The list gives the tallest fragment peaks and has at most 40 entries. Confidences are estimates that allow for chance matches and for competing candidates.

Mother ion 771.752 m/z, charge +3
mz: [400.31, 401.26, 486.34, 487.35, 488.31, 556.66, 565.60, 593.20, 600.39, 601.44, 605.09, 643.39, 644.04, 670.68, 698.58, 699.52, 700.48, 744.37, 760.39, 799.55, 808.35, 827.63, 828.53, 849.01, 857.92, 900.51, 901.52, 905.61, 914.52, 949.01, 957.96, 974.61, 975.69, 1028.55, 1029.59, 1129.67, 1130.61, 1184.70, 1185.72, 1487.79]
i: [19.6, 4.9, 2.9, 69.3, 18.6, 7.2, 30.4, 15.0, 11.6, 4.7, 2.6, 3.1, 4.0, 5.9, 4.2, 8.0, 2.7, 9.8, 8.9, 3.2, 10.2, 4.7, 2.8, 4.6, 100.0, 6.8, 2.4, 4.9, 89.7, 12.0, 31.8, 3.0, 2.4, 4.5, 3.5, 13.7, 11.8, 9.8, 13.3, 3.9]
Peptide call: (+229.16)-TPNTEQQTPLFQVISPQR (99%)
PTMs: a TMT 6/10/11-plex tag on the N-terminus | Species: Homo sapiens | Order taken from the database: T1-T4, E5-Q6, P9-L10, P16-R18
Annotated peaks:
857.92: b13++
487.35: y4
957.96: b15++
565.60: b8++
400.31: y3
488.31: y4 isotope
593.20: y10++
1129.67: b8
1130.61: b8 isotope
600.39: y5
808.35: b12++
744.37: b11++
1184.70: y10
699.52: y6
900.51: b6
670.68: b10++
401.26: y3 isotope
601.44: y5 isotope
827.63: y7
1028.55: b7
698.58: y12-H2O++
1029.59: b7 isotope
643.39: b4
974.61: y8
828.53: y7 isotope
700.48: y6 isotope
605.09: b9-H2O++
901.52: b6 isotope

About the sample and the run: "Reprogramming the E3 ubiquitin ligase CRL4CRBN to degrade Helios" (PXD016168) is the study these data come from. The specimen is from Homo sapiens. The sample: run type: fraction series; strain: Jurkat; material: cells; health: T-cell acute lymphoblastic leukemia cell line; time: 4 hours; tmt channels: vehicle (DMSO) x3, ALV1 1 µM, ALV2 1 µM; fraction: 11. Digestion: trypsin. How were the spectra acquired? On Orbitrap Fusion Lumos, using CID. Expect fragment mass errors of up to 0.5 m/z.